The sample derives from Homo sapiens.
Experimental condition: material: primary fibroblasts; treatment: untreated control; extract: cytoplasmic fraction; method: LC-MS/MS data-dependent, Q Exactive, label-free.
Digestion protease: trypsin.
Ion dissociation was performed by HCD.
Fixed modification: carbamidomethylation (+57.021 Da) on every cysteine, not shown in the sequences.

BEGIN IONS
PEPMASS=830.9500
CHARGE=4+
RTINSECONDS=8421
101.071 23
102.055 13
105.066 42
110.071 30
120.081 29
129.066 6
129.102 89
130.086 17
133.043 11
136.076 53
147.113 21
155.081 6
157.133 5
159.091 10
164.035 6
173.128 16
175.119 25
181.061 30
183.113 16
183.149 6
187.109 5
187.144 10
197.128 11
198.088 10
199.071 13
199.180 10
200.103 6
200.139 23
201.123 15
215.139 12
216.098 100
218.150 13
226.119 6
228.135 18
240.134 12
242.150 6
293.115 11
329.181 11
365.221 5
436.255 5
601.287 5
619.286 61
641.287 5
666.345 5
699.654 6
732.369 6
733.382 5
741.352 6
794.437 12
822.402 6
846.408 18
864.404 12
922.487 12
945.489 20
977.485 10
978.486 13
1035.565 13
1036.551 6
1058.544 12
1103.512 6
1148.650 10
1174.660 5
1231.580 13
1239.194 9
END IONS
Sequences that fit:
- SQLNSQSVEITKLQTEKQELLQKTEAFAK with an M+1 precursor | leaning
Fragment annotation:
| m/z | ion |
|---|---|
| 216.10 | b2 |
| 129.10 | y1-H2O |
| 120.08 | imm. F |
| 200.14 | y2-H2O |
| 101.07 | imm. Q |
| 147.11 | y1 |
| 130.09 | y1-NH3 |
| 183.11 | y3++ |
| 201.12 | y2-NH3 |
| 102.06 | imm. E |
| 218.15 | y2 |
| 199.07 | b2-NH3 |
| 1035.57 | y9 |
| 922.49 | y8 |
| 1058.54 | b28+++ |
| 794.44 | y7 |
| 329.18 | b3 |
| 1148.65 | y10 |
| 198.09 | b2-H2O |
| 436.26 | y4 |
| 666.35 | y6 |
| 365.22 | y3 |
| 641.29 | b6-NH3 |